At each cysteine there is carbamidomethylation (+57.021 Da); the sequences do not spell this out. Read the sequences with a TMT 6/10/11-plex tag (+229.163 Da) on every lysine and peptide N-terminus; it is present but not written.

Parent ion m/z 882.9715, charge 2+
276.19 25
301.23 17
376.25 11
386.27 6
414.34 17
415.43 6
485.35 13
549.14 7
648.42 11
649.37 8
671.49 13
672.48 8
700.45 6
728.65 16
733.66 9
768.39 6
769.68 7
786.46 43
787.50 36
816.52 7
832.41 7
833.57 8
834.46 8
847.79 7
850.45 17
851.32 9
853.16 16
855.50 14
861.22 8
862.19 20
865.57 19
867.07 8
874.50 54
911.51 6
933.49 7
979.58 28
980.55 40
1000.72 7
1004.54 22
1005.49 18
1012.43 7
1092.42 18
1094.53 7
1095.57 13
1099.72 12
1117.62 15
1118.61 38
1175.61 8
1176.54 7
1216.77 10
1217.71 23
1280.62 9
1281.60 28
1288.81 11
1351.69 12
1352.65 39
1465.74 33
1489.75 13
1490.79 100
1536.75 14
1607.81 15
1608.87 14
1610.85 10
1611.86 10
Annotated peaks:
276.19	y2
549.14	y5
648.42	y6
832.41	y8
979.58	y9
1094.53	y10
1280.62	y12
1351.69	y13
301.23	b1
414.34	b2
485.35	b3
671.49	b5
786.46	b6
933.49	b7
1004.54	b8
1117.62	b9
1216.77	b10
1489.75	b13
768.39	b6-H2O
386.27	a2
415.43	b2 isotope
Match: AIAGEDFAIVASDTR - 99%
Elemental formula: C74[13C]4H126N19[15N]O26; Monoisotopic mass: 1763.9257 Da; Explained intensity: 28%; Bond coverage: 10 of 14; Termini: one end was not made by the enzyme; Order not shown by the fragments: G4-E5, A11-D13, T14-R15

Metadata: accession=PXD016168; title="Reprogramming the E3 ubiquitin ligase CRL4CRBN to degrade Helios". The material is from Homo sapiens. Conditions of this sample: run type: fraction series; strain: Jurkat; material: cells; health: T-cell acute lymphoblastic leukemia cell line; time: 4 hours; tmt channels: vehicle (DMSO) x3, ALV1 1 µM, ALV2 1 µM; fraction: 9. Proteins were digested with trypsin. Mass spectrometer: Orbitrap Fusion Lumos. Fragmentation method: CID. The fragment scans are low resolution (about ±0.5 m/z).